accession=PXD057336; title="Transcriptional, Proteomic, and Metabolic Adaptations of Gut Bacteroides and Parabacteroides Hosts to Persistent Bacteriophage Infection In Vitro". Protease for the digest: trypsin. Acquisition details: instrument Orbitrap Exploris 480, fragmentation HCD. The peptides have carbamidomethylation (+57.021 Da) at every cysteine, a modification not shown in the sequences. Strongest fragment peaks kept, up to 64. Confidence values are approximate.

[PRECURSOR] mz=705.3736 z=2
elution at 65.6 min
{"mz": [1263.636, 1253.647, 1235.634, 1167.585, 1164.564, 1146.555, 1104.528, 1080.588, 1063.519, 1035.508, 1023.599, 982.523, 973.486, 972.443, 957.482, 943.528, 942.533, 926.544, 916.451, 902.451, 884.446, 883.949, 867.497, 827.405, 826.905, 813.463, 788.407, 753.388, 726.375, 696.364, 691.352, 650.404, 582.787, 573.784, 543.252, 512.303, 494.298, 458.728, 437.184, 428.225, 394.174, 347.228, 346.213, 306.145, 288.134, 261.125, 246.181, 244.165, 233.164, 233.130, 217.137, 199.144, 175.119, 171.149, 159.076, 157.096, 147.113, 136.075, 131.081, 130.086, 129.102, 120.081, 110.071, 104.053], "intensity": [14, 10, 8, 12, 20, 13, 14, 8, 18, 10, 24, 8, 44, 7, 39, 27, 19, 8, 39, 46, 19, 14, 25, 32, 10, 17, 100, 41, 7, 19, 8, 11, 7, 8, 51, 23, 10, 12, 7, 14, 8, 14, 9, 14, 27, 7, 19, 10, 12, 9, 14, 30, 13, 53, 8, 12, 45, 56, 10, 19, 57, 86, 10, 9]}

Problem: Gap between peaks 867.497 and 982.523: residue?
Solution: For a gap of 115.026, the match is aspartate (D), with residue mass 115.027.

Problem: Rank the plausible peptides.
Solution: RGVDDPLYFTVK
Estimated confidence: 99%

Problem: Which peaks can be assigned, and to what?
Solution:
  120.081 imm F
  129.102 y1-H2O
  130.086 y1-NH3
  136.075 imm Y
  147.113 y1
  157.096 GV internal
  246.181 y2
  347.228 y3
  428.225 b4
  458.728 b8²⁺
  494.298 y4
  543.252 b5
  573.784 b10-H2O²⁺
  582.787 b10²⁺
  696.364 prec-H2O²⁺
  753.388 b7
  867.497 y7
  916.451 b8
  982.523 y8
  1063.519 b9
  1146.555 b10-H2O
  1164.564 b10
  1235.634 y11-H2O
  1253.647 y11
  1263.636 b11
Further peaks fit a co-eluting peptide: ASFMANPSMINAR (2+, m/z 705.34): b2 159.076, y1 175.119, b3 306.145, b4 437.184, y6 691.352, y7 788.407, y8 902.451, y9 973.486, y10 1104.528